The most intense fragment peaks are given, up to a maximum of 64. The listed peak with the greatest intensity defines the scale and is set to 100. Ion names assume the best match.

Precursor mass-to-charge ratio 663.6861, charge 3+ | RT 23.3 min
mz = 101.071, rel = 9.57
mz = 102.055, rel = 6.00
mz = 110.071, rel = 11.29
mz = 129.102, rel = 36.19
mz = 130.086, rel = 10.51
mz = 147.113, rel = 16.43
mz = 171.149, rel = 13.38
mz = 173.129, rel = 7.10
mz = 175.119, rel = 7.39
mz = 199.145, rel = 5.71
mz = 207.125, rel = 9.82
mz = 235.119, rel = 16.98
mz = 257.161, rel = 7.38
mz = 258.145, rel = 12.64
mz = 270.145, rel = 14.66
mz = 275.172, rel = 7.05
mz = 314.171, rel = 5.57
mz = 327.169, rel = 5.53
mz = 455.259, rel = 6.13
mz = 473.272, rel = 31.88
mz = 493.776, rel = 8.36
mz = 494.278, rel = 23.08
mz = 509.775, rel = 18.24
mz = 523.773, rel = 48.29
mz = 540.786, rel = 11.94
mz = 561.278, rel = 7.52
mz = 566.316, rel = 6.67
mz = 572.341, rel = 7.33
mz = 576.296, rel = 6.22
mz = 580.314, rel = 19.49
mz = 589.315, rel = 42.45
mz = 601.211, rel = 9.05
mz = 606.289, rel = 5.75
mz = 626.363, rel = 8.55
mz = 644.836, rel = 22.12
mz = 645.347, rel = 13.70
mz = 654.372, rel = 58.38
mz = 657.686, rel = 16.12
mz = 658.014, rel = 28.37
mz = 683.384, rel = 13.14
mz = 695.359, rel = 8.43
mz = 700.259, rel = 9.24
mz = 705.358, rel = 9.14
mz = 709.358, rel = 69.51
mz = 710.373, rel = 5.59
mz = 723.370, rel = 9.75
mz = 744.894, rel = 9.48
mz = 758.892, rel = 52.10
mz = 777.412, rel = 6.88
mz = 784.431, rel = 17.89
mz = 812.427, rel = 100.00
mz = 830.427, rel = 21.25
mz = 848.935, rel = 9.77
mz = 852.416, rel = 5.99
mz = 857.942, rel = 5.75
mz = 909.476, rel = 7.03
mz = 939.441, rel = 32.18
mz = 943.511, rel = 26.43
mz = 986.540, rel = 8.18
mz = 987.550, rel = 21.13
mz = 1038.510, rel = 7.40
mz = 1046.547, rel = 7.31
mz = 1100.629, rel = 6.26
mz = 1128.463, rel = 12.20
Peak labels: 101.071 [Q immonium] | 102.055 [E immonium] | 110.071 [H immonium] | 129.102 [y1-H2O] | 130.086 [y1-NH3] | 147.113 [y1] | 207.125 [int(PH-CO)] | 235.119 [int(PH)] | 257.161 [y2-H2O] | 258.145 [y2-NH3] | 275.172 [y2] | 327.169 [int(PTQ)] | 455.259 [y4-H2O] | 473.272 [y4] | 523.773 [b10^2+] | 540.786 [y9^2+] | 572.341 [y5] | 580.314 [b11^2+] | 589.315 [y10^2+] | 606.289 [int(PHIEE)] | 626.363 [b6] | 644.836 [b12^2+] | 657.686 [p-H2O^3+] | 658.014 [p-NH3^3+] | 683.384 [b7] | 705.358 [int(PHIEEV)] | 709.358 [b13^2+] | 758.892 [b14^2+] | 784.431 [a8] | 812.427 [b8] | 830.427 [y7] | 848.935 [b16-H2O^2+] | 857.942 [b16^2+] | 909.476 [b9] | 943.511 [y8] | 1046.547 [b10]
Proposed peptides:
#1 RDALGLGEPHIEEVPTQK [secure, 99%]
Modified residues: none; Chemical formula: C86H141N25O29; Precursor error: +1.9 ppm; Share of listed intensity explained: 68%; Bonds covered: 11 of 17; Protein match: Methylmalonyl-CoA epimerase (Amuc_0200, B2UM95); Protein positions: 23-40

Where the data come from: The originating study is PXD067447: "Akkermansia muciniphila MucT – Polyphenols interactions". The biological source of the sample is Akkermansia muciniphila ATCC BAA-835. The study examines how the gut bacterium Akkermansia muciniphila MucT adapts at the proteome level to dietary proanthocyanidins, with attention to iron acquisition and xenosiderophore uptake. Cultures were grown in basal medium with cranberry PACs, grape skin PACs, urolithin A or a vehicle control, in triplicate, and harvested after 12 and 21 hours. Recorded for this sample: strain: MucT (ATCC BAA-835); material: cells; medium: basal medium; treatment: vehicle control; time: 21 h. Protease used: trypsin. Peptides were fragmented with HCD and the spectra were recorded on Orbitrap Exploris 480.